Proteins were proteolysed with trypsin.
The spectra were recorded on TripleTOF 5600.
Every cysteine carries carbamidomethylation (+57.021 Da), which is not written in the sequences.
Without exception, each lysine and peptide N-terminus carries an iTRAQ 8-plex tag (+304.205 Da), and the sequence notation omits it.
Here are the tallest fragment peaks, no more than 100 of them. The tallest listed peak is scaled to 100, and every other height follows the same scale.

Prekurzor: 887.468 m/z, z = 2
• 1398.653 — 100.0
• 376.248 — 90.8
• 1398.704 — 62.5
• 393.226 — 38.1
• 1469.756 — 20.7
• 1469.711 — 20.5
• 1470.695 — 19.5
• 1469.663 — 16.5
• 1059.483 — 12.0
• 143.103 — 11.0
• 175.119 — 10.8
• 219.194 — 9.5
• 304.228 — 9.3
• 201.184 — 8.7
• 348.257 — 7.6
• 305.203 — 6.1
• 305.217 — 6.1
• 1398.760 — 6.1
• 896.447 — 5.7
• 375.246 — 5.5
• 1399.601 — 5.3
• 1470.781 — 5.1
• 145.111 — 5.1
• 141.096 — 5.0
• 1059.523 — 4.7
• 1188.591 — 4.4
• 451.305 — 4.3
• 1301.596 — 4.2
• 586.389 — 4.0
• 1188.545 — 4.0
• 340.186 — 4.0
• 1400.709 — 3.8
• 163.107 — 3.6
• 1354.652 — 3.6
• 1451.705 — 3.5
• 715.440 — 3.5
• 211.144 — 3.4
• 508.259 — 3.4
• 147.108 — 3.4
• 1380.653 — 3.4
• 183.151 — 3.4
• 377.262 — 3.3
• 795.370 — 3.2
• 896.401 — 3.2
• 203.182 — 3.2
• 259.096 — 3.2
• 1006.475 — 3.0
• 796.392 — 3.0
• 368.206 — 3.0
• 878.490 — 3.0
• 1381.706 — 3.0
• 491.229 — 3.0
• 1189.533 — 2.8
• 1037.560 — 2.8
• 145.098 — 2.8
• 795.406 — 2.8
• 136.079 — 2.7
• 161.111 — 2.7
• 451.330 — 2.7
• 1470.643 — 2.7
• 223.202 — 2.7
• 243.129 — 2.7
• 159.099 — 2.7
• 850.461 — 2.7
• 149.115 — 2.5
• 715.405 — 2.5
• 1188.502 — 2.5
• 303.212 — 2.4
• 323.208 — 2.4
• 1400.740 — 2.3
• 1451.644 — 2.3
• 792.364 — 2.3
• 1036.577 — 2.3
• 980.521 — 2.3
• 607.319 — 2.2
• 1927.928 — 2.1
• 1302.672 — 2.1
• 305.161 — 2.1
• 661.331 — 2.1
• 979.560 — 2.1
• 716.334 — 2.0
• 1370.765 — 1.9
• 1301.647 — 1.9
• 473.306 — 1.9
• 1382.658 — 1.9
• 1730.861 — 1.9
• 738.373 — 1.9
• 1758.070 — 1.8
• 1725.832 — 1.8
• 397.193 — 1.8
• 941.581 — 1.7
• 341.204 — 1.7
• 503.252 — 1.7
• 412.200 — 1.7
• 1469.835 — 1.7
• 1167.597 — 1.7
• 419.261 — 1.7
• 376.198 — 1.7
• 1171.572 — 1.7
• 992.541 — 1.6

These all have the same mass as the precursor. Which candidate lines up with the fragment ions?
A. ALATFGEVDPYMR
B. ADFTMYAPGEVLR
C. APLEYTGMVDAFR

Result: C, APLEYTGMVDAFR.

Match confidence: 99%
Fragment ions: 175.119 y1; 393.226 y3; 508.259 y4; 607.319 y5; 738.373 y6; 795.370 y7; 896.447 y8; 1059.483 y9; 1188.545 y10; 1301.596 y11; 1398.653 y12; 376.248 b1; 473.306 b2; 586.389 b3; 715.440 b4; 878.490 b5; 1036.577 b7; 1167.597 b8; 1381.706 b10; 305.161 y2-17; 376.198 y3-17; 491.229 y4-17; 1380.653 y12-18; 348.257 a1; 183.151 PL-28 internal; 211.144 PL internal; 340.186 PLE internal; 503.252 PLEY internal; 136.079 immonium Y